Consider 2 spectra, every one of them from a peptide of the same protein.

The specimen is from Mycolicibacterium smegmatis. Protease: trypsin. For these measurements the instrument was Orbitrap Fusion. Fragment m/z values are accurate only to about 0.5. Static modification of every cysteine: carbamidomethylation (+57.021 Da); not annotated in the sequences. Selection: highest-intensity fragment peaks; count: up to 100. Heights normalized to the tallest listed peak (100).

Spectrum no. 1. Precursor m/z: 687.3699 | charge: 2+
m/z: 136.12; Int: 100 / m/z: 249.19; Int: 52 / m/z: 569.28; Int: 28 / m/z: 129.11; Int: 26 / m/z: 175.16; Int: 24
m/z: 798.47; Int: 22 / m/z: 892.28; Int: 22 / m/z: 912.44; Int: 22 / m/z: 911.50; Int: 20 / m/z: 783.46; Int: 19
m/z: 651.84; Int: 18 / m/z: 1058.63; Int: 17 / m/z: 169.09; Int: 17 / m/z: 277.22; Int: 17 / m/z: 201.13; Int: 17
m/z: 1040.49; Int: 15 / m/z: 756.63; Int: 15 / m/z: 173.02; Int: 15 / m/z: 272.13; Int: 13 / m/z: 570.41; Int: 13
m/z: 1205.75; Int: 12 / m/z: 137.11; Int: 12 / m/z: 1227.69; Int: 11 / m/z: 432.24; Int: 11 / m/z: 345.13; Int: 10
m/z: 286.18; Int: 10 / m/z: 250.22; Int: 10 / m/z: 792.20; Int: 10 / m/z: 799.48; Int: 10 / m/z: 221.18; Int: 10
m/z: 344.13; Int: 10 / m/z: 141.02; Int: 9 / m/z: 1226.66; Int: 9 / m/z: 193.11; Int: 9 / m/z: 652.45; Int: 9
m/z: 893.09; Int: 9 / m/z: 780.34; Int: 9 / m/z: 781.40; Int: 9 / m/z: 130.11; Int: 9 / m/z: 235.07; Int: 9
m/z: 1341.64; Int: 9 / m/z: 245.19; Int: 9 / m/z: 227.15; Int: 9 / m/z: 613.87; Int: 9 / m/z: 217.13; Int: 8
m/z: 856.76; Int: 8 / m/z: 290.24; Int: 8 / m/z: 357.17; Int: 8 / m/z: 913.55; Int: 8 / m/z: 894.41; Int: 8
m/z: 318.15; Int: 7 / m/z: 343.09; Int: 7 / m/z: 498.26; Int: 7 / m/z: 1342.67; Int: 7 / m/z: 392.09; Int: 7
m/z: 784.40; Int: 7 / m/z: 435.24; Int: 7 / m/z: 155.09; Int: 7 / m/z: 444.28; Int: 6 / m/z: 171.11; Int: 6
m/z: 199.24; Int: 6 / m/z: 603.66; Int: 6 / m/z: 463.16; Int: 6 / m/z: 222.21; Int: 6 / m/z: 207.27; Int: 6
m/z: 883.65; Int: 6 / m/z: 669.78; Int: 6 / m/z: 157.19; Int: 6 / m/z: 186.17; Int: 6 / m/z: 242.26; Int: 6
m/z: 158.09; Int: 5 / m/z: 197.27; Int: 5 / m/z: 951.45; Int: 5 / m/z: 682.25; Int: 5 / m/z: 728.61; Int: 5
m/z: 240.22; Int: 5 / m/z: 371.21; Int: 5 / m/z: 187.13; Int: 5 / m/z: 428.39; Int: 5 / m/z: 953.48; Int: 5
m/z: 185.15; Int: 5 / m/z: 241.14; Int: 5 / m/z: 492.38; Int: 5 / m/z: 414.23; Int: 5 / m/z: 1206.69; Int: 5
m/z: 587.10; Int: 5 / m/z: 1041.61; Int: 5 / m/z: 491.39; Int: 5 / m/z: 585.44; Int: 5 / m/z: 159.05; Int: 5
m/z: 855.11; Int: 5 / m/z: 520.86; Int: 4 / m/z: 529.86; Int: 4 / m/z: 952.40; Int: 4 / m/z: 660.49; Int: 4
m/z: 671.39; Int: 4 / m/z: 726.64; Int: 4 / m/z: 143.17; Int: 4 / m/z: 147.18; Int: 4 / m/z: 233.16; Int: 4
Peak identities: y1 +R = 175.16; y4 +GLS = 432.24; y5 +H = 569.28; y7 +TQ = 798.47; y8 +I = 911.50; y9 +F = 1058.63; y9^2 = 529.86; y10 +F = 1205.75; y11^2 +P = 651.84; b2 +AP = 169.09; b4 +FF = 463.16; y1-18 = 157.19; y2-17 = 245.19; y3-18 = 357.17; y4-18 = 414.23; y8-17 = 894.41; a2 = 141.02; a4 = 435.24; y5 M+1 = 570.41; y7 M+1 = 799.48; y10 M+1 = 1206.69
Sequence: APFFITQHGLSR [confident]

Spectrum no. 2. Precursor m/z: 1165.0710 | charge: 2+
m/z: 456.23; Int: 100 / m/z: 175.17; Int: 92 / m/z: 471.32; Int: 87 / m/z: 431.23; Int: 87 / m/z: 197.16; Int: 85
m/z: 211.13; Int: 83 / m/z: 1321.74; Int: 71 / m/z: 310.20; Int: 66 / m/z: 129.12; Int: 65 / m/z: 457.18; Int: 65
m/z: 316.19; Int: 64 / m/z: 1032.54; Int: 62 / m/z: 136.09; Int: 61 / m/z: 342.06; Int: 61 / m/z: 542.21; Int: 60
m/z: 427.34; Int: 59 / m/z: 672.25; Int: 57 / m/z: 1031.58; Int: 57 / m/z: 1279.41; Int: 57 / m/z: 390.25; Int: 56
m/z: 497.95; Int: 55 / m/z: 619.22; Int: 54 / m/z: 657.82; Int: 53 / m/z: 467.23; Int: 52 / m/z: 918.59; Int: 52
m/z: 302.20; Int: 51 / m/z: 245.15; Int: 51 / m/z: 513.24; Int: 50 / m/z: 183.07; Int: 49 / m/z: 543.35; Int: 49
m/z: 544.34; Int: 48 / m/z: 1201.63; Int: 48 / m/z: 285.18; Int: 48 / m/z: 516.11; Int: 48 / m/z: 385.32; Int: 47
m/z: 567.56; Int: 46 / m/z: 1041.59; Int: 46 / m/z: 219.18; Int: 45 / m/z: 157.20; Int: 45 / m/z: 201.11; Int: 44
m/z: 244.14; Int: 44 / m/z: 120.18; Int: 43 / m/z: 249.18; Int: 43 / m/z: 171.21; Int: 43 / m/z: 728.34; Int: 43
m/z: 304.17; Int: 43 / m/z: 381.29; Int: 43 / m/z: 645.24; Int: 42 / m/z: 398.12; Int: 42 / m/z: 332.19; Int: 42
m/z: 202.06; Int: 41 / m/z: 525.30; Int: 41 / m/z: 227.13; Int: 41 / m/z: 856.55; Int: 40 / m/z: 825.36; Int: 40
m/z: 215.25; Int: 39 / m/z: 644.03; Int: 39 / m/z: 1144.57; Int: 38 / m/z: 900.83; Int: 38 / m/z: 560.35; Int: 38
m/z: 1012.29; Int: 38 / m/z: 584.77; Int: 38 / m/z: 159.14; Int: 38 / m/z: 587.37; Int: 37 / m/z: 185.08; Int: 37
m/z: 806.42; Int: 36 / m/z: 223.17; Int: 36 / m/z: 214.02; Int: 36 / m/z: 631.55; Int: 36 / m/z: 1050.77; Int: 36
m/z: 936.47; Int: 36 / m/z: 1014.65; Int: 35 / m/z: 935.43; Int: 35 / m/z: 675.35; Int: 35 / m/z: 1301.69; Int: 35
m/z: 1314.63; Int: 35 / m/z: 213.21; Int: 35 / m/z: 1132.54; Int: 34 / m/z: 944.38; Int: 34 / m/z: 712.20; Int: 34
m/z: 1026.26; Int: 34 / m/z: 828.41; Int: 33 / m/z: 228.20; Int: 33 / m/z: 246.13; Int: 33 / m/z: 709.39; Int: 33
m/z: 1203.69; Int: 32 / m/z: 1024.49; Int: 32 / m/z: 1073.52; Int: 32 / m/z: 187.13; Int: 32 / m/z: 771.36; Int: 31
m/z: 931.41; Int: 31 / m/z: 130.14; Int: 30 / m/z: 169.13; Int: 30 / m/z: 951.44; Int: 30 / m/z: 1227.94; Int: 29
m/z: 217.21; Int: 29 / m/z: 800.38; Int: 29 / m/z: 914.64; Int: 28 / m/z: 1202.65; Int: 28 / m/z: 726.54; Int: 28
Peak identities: y1 +R = 175.17; y3 +NT = 390.25; y5 +AV = 560.35; y7 +VF = 806.42; y8 +E = 935.43; y11 +TYD = 1314.63; y16^2 = 951.44; b2 +IP = 211.13; a2 = 183.07; imm(F) = 120.18; imm(Y) = 136.09
Sequence: IPFADLTEQTYDEVFAVNTR [confident]

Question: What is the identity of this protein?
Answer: 3-ketoacyl-ACP/CoA redutase (MSMEG_2029, A0QU03).

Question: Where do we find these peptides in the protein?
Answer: IPFADLTEQTYDEVFAVNTR (102-121), APFFITQHGLSR (122-133).

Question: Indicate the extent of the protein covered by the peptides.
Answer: Coverage by residue: 32 of 253 (13%).